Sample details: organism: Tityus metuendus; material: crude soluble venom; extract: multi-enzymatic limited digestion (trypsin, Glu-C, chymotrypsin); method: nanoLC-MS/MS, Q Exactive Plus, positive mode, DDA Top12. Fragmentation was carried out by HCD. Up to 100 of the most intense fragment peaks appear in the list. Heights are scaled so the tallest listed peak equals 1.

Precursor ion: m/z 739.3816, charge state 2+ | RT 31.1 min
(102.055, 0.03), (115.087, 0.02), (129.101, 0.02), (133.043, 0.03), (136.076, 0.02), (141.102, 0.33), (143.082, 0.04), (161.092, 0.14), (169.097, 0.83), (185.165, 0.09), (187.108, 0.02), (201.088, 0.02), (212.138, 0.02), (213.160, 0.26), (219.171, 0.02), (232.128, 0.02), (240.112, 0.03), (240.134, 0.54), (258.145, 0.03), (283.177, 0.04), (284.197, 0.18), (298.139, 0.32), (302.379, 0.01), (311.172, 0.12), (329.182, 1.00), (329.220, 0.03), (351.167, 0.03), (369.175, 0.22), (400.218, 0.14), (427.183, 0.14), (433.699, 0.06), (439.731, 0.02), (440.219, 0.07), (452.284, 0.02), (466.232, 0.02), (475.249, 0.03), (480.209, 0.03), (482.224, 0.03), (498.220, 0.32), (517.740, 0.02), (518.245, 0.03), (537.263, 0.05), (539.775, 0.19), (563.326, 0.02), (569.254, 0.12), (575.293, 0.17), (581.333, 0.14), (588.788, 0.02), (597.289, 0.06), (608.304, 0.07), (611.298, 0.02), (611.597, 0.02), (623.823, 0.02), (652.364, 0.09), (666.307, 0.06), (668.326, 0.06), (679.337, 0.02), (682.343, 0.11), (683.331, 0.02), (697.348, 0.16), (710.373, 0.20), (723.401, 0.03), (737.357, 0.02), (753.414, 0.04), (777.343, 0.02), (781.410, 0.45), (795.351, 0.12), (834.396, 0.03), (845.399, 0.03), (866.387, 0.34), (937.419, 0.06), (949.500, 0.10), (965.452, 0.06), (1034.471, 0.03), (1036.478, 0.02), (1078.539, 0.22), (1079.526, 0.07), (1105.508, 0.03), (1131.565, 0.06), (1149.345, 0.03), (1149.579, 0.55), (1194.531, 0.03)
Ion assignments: 161.092: y2, 232.128: y3, 329.182: y4, 400.218: y5, 697.348: y8, 213.160: b2, 284.197: b3, 452.284: b5, 581.333: b6, 710.373: b7, 781.410: b8, 949.500: b10, 1078.539: b11, 1149.579: b12, 143.082: y2-18, 311.172: y4-18, 679.337: y8-18, 1131.565: b12-18, 185.165: a2, 753.414: a8, 141.102: internal AP-28, 169.097: internal AP, 201.088: internal AE, 240.134: internal APA, 298.139: internal PAE, 369.175: internal APAE, 427.183: internal PAEE, 466.232: internal PAEAP, 498.220: internal PAEEA, 537.263: internal PAEAPA, 102.055: immonium E
Possible identities:
1. VLAPAEEAPAEAPAAA: 99%
Theoretical neutral mass: 1476.7460 Da
Mass error: +1.8 ppm
Explained intensity: 72%
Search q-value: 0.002
Observed mass: 1476.749 Da